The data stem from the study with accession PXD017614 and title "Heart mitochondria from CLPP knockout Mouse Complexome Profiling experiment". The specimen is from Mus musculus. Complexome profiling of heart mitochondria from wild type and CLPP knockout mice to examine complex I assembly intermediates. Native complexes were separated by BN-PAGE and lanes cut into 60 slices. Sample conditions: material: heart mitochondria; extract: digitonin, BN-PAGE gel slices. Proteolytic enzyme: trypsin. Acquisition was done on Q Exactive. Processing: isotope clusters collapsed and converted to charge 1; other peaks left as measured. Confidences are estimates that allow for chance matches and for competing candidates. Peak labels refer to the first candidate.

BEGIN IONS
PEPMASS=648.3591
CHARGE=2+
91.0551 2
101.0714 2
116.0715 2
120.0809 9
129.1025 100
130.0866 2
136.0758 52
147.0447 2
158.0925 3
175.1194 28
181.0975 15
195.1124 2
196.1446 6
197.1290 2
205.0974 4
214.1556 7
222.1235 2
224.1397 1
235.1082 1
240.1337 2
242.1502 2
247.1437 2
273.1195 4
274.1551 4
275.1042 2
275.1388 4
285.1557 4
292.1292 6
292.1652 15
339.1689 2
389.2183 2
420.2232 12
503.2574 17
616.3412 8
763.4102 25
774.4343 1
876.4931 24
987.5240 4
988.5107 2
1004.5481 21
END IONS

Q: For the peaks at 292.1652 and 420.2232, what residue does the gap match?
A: With a residue mass of 128.0586, glutamine (Q) matches the gap of 128.0580.

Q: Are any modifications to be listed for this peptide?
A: Negative.

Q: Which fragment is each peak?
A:
* 101.07 = immonium Q
* 120.08 = immonium F
* 136.08 = immonium Y
* 158.09 = y1-17
* 175.12 = y1
* 214.16 = internal QI-28
* 242.15 = internal QI
* 273.12 = y2-17
* 274.16 = b2-18
* 275.14 = b2-17
* 292.17 = b2
* 389.22 = y3
* 420.22 = b3
* 503.26 = y5
* 616.34 = y6
* 763.41 = y7
* 876.49 = y8
* 987.52 = y9-17
* 1004.55 = y9

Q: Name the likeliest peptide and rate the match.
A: YKQIFLGGVDR
Chance of being right: 99%

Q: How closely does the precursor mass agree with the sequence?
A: Theoretical m/z = 648.3590, thus error = +0.2 ppm.

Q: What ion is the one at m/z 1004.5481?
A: The signal at m/z 1004.5481 is annotated y9: the last 9 residues (QIFLGGVDR), charge 1+.

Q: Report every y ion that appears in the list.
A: y1, y3, y5, y6, y7, y8 and y9.

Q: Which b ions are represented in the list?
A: b2 and b3.